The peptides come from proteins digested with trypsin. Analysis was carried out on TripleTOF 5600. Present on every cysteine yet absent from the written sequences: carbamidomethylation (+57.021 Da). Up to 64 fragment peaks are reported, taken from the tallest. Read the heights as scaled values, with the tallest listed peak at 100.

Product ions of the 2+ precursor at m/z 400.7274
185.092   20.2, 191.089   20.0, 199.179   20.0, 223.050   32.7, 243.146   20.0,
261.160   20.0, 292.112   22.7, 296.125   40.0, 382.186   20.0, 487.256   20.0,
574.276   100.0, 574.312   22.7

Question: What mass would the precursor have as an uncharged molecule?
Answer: The expression (m/z − 1.00728) × 2 evaluates to 799.440 Da.

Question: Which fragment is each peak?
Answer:
y2	261.160
y4	487.256
y5	574.276
y2-18	243.146
a2	199.179
SP internal	185.092

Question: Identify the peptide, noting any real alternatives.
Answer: LISPENK, 95%

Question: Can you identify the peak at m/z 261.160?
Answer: m/z 261.160 is identified as y2, representing the last 2 residues (NK), charge 1+.

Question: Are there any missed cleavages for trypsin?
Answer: Missed cleavages: none.

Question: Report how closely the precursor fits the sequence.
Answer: The calculated value is m/z 400.7293, and the resulting error is -4.6 ppm.

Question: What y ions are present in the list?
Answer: y2, y4 and y5.